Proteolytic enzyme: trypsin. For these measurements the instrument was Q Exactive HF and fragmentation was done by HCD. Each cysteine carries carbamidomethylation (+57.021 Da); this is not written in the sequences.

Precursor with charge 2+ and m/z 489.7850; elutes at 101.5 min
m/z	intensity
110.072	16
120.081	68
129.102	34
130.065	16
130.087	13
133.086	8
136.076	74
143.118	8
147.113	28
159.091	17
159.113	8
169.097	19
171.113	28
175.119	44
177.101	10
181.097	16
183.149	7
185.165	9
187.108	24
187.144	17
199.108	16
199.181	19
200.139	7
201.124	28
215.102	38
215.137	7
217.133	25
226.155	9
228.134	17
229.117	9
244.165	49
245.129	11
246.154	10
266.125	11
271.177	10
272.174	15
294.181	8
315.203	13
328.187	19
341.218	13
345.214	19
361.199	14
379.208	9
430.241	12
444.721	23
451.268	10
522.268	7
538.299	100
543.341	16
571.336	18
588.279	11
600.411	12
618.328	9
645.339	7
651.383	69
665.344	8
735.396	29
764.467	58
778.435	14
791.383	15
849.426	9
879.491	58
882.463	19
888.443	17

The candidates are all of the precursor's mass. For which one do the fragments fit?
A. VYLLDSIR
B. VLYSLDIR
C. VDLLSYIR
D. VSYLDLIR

Answer: C
The number of matched b and y ions is 2 for A, 2 for B, 8 for C and 4 for D.

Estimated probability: 99%
Assigned peaks: y1 at 175.119, y3 at 451.268, y4 at 538.299, y5 at 651.383, y6 at 764.467, y7 at 879.491, b2 at 215.102, b3 at 328.187, y2-17 at 271.177, a2 at 187.108, Imm-Y at 136.076